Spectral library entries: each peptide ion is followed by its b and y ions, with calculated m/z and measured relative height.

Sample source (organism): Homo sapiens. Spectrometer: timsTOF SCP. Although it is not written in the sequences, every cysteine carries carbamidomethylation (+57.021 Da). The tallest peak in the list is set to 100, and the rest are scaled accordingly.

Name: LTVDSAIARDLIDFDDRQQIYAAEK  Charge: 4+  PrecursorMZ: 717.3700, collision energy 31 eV
215.139; 94 "b2"
276.155; 65 "y2"
418.230; 78 "y4"
429.234; 100 "b4"
578.322; 78 "b11^2"
611.315; 19 "y10^2"
799.876; 61 "y13^2"
856.418; 72 "y14^2"

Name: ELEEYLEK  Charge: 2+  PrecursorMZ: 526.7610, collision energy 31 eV
243.134; 85 "b2"
276.155; 67 "y2"
389.239; 82 "y3"
552.303; 61 "y4"
664.282; 27 "b5"
681.345; 100 "y5"
810.388; 67 "y6"
923.472; 39 "y7"

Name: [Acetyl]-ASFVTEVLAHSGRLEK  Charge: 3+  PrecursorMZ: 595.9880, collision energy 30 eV
348.155; 28 "b3"
389.239; 30 "y3"
413.730; 50 "y7^2"
447.224; 23 "b4"
449.249; 78 "y8^2"
505.791; 32 "y9^2"
555.325; 30 "y10^2"
602.362; 26 "y5"
619.846; 44 "y11^2"
670.370; 81 "y12^2"
689.394; 25 "y6"
719.904; 100 "y13^2"
793.438; 30 "y14^2"
826.453; 27 "y7"
836.954; 32 "y15^2"
897.490; 36 "y8"
1010.574; 26 "y9"
1109.643; 10 "y10"